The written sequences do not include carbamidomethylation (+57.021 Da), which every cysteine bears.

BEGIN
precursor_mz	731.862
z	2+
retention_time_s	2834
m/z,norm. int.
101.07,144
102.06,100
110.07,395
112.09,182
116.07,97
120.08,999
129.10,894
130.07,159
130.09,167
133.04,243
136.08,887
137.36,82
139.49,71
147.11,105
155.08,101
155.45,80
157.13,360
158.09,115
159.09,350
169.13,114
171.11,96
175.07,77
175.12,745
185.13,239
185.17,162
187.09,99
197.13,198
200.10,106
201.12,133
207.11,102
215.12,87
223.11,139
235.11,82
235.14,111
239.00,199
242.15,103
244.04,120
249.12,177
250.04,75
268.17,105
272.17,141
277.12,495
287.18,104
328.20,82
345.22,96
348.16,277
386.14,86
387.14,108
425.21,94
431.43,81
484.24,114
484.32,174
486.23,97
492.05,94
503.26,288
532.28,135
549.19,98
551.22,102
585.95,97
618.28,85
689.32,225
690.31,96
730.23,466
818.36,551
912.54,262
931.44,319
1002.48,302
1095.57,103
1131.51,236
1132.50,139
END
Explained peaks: {"y1 +R": 175.12, "y4 +QAE": 503.26, "y5 +D": 618.28, "y6 +A": 689.32, "y7 +E": 818.36, "y8 +I": 931.44, "y9 +A": 1002.48, "y10 +E": 1131.51, "b2 +AL": 185.13, "b5 +FEA": 532.28, "y1-NH3": 158.09, "y4-NH3": 486.23, "a2": 157.13, "int. FEA": 348.16, "Q immonium": 101.07, "E immonium": 102.06, "R-NH3 immonium": 112.09, "F immonium": 120.08}
Sequences that fit:
1. ALFEAIEADQAER - 99%
Modifications: none
Calculated monoisotopic mass: 1461.7100 Da
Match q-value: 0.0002
Source protein: 4-hydroxyphenylpyruvate dioxygenase (RRG08_042241, A0AAE1ASU0)
Residues: 402-414
Order not fixed by the main ion series: A1-L2, Q10-E12

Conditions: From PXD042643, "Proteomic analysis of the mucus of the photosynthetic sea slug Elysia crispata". The sample was prepared from Elysia crispata. Experimental condition: material: mucus; time: adult. The proteins had been digested by trypsin. Acquired on Q Exactive with HCD.